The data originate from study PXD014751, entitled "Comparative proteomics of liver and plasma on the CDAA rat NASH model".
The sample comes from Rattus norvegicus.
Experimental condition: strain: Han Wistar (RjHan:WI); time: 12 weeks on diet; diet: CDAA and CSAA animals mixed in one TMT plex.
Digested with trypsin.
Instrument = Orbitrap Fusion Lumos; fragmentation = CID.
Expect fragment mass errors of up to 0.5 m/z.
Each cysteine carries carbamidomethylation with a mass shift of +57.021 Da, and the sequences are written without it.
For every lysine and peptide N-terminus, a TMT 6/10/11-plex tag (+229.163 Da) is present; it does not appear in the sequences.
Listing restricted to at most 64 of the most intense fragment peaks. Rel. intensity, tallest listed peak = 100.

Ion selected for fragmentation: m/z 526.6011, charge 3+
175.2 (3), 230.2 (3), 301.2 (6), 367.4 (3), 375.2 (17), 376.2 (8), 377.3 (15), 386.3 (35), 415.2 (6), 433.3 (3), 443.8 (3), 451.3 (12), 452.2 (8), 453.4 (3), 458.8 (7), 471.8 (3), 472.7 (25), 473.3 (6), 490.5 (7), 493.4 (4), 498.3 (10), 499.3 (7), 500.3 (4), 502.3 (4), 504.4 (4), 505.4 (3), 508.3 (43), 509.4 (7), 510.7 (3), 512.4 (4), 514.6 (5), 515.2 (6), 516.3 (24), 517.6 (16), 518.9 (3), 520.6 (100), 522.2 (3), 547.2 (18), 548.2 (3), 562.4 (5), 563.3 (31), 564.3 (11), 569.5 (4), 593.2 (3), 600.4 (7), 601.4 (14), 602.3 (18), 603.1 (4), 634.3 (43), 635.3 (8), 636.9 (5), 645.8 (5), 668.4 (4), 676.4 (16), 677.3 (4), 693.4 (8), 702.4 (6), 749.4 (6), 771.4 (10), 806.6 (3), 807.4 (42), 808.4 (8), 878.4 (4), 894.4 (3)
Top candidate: AFDLMHSGN[Deamidated]SIR - 98%
Modified residues: deamidation on N9
Calculated monoisotopic mass: 1576.7871 Da
Precursor mass error: -3.5 ppm
Explained intensity: 69%
Cleavages seen: 9 of 11
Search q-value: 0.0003
Taxon: Rattus norvegicus
Measured neutral mass: 1576.781 Da
Stretches of unproven order: F2-D3, G8-N9
Peak labels: y1 175.2, y3 375.2, y5 547.2, y6 634.3, y7 771.4, y7++ 386.3, y9++ 508.3, b1 301.2, b3 563.3, b4 676.4, b5 807.4, b6++ 472.7, b7++ 516.3, b9++ 602.3, b10++ 645.8, b11++ 702.4, y7-H2O++ 377.3, precursor-H2O+++ 520.6, y5 isotope 548.2, b3 isotope 564.3, y6 isotope 635.3, b4 isotope 677.3, b5 isotope 808.4